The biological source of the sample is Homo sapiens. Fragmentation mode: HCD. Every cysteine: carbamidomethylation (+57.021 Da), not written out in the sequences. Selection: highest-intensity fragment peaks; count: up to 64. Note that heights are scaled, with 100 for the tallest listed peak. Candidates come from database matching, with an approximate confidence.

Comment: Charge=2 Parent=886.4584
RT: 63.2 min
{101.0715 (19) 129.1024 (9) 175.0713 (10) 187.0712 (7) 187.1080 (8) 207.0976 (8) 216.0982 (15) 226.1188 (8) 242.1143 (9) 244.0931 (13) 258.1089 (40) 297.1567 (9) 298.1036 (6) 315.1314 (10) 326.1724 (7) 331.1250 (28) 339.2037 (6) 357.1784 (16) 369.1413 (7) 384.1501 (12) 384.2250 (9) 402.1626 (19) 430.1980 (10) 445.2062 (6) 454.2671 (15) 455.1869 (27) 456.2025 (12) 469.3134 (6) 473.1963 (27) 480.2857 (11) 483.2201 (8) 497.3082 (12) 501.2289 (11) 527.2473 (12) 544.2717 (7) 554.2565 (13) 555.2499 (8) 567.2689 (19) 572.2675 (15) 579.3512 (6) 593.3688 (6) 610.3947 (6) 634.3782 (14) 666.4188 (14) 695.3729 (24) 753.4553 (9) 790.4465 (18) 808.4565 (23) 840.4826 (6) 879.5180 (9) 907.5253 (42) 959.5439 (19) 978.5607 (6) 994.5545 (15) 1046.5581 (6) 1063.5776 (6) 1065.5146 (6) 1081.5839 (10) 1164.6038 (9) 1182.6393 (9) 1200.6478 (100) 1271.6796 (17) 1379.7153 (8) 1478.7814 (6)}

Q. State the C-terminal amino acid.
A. Threonine, written T.

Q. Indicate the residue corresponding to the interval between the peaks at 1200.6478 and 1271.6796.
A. A difference of 71.0318 is observed; it matches alanine (A), residue mass 71.0371.

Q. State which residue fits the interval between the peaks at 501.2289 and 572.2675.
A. Gap 71.0386: alanine (A), residue mass 71.0371.

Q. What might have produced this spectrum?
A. VSQDAAPGSPLDKLVSST (prob. 99%)

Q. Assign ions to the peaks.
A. 207.0976 is y2; 634.3782 is y6; 959.5439 is y9; 1200.6478 is y12; 1271.6796 is y13; 187.1080 is b2; 430.1980 is b4; 501.2289 is b5; 572.2675 is b6; 1379.7153 is b14; 1478.7814 is b15; 1182.6393 is y12-H2O; 297.1567 is b3-H2O; 483.2201 is b5-H2O; 554.2565 is b6-H2O; 544.2717 is a6; 226.1188 is int. APG; 242.1143 is int. PGS; 258.1089 is int. DAA; 315.1314 is int. QDA; 326.1724 is int. PLD; 331.1250 is int. SQD; 402.1626 is int. SQDA; 454.2671 is int. PLDK; 666.4188 is int. PLDKLV; 101.0715 is Q immonium

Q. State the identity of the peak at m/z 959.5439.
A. m/z 959.5439, ion y9, the last 9 residues (PLDKLVSST), charge 1+.

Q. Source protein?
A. Hydroxymethylglutaryl-CoA synthase, mitochondrial (HMGCS2, P54868), residues 425 to 442.